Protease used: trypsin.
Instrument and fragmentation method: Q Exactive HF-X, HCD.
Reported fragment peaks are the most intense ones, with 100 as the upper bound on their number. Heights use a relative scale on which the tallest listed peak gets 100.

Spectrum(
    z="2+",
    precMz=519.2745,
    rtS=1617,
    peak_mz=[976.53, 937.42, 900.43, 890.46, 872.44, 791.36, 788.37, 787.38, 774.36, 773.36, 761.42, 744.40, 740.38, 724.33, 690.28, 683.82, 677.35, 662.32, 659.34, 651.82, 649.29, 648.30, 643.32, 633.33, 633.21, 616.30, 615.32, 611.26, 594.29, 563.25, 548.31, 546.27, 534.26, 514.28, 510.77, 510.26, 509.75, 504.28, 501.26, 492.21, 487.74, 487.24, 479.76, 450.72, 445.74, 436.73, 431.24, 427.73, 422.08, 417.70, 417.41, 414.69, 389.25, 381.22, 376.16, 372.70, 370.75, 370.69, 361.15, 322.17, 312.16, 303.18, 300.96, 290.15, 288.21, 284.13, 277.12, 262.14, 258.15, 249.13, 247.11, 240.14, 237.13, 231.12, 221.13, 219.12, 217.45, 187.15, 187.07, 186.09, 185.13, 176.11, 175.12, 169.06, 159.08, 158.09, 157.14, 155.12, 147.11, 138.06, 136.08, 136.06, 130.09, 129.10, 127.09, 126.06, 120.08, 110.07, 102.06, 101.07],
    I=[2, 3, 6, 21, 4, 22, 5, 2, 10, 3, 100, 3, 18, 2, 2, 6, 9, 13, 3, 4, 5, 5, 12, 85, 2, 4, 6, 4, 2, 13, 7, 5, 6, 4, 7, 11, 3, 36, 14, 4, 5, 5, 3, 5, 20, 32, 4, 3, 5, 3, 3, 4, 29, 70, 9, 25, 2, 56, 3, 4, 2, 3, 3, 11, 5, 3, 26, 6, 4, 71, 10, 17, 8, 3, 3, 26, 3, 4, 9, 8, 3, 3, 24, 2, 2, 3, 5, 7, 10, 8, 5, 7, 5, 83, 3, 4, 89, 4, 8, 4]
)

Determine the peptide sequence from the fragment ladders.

Neutral precursor mass: 1036.534 Da, from m/z 519.2745 at charge 2+.

y series, read from the C-terminus, beginning at water plus a proton (19.018):
y1 175.12: +156.10 = R
y2 288.21: +113.09 = L/I
y3 389.25: +101.04 = T
y4 504.28: +115.03 = D
y5 633.33: +129.05 = E
y6 761.42: +128.09 = K
y7 890.46: +129.04 = E
From the final y ion to the whole peptide (MH+): 147.08 = F

b series | from N-terminus | start H+ (1.007):
b2 277.12: +276.11 = possibly E + F
b4 534.26: +257.14 = possibly E + K, or R + T
b5 649.29: +115.03 = D
The gap from the last b ion to the whole peptide (MH+, less water) is 370.24, which corresponds to a gap that this step does not resolve

FEKEDTLR is the matched peptide, and its calculated mass is 1036.519 Da. These steps cannot tell L from I.

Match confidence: high, 99%
Explained peaks: 102.06 imm. E, 120.08 imm. F, 158.09 y1-NH3, 175.12 y1, 240.14 int(EK-H2O), 249.13 a2, 258.15 int(EK), 277.12 b2, 288.21 y2, 372.70 y6-NH3^2+, 381.22 y6^2+, 389.25 y3, 436.73 y7-H2O^2+, 445.74 y7^2+, 504.28 y4, 534.26 b4, 615.32 y5-H2O, 616.30 y5-NH3, 633.33 y5, 649.29 b5, 744.40 y6-NH3, 761.42 y6, 890.46 y7
Probably mixed in: M[Oxidation]VEVASDDR [z=2] - 247.11 b2, 290.15 y2, 376.16 b3, 492.21 y4, 563.25 y5, 662.32 y6, 791.36 y7